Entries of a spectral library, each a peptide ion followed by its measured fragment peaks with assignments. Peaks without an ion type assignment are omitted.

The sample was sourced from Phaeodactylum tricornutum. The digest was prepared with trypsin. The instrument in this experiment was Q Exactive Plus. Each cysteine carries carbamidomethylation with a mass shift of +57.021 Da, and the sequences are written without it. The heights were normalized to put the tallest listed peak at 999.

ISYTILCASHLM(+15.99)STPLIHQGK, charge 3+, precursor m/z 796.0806
173.128 (571)(a2) 183.112 (102)(b2-18) 187.143 (262)(internal TI-28) 197.128 (127)(internal TI-18)
201.123 (577)(b2) 215.138 (216)(internal TI) 223.107 (284)(internal SY-28) 225.098 (105)(internal SH)
237.122 (225)(internal YT-28) 247.107 (237)(internal YT-18) 251.101 (158)(internal SY) 265.117 (316)(internal YT)
266.123 (405)(internal HQ) 314.181 (254)(y3-18) 315.164 (338)(y3-17) 332.192 (475)(y3)
334.139 (446)(internal SYT-18) 346.175 (294)(b3-18) 352.149 (292)(internal SYT) 447.223 (695)(b4-18)
465.233 (327)(b4) 469.250 (999)(y4) 560.307 (149)(b5-18) 582.336 (218)(y5)
689.369 (165)(y12(2+)) 732.887 (124)(y13(2+)) 768.398 (150)(y14(2+)) 792.471 (683)(y7)
816.420 (169)(y15-64(2+)) 848.413 (306)(y15(2+)) 872.960 (255)(y16-64(2+)) 904.959 (434)(y16(2+))
905.460 (594)(y16(2+) M+1) 929.504 (137)(y17-64(2+)) 961.501 (202)(y17(2+)) 962.005 (298)(y17(2+) M+1)
980.031 (108)(y18-64(2+)) 980.542 (374)(y9) 1012.024 (178)(y18(2+)) 1012.525 (256)(y18(2+) M+1)
1063.587 (211)(y10-64) 1127.589 (219)(y10) 1137.071 (121)(y20(2+)) 1137.573 (206)(y20(2+) M+1)
1176.673 (152)(y11-64) 1240.676 (147)(y11)
Assignment confidence: secure

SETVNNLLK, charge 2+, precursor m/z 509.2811
72.081 (340)(imm. V) 74.061 (80)(imm. T) 84.045 (119)(imm. E-18) 84.081 (219)(imm. K-17)
86.097 (999)(imm. L/I) 87.056 (44)(imm. N) 102.055 (66)(imm. E) 129.102 (252)(y1-18)
130.086 (75)(y1-17) 147.113 (125)(y1) 189.087 (137)(a2) 199.071 (21)(b2-18)
217.081 (74)(b2) 244.165 (31)(y4(2+)) 260.195 (21)(y2) 342.176 (24)(internal NNL)
601.363 (32)(y5) 801.486 (32)(y7)
Assignment confidence: probable